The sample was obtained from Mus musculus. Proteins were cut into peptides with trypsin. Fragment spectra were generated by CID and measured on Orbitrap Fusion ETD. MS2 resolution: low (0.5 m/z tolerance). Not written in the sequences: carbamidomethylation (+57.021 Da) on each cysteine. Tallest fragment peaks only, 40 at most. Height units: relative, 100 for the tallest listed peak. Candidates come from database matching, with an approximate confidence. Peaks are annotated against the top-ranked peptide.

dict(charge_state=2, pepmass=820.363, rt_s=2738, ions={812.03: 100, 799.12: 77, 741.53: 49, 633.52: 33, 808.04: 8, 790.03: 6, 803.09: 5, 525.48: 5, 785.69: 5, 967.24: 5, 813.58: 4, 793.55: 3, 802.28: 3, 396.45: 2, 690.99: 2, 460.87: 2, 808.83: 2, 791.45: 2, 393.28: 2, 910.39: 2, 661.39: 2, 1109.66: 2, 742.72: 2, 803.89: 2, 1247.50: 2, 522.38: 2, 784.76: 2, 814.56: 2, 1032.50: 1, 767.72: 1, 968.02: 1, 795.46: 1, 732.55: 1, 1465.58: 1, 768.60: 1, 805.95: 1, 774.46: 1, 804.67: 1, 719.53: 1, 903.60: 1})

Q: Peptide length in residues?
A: 13 residues.

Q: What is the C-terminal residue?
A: R, arginine.

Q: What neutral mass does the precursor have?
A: 1638.711 Da, the result of (m/z minus 1.00728) times 2.

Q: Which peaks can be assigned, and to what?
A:
| m/z | ion |
|---|---|
| 741.53 | y12++ |
| 633.52 | y10++ |
| 525.48 | y8++ |
| 396.45 | y6++ |
| 690.99 | y11++ |
| 460.87 | y7++ |

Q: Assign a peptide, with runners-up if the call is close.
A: [Carbamyl]-DTDSEEEIREAFR - probable, 85%

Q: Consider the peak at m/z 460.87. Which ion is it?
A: The peak at m/z 460.87 belongs to y7++, i.e. the last 7 residues (EIREAFR), charge 2+.

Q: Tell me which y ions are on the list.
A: y6, y7, y8, y10, y11 and y12.

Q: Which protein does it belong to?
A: Calmodulin-1 (Calm1, P0DP26), residues 79 to 91; the same sequence is also encoded elsewhere (other genes: 2).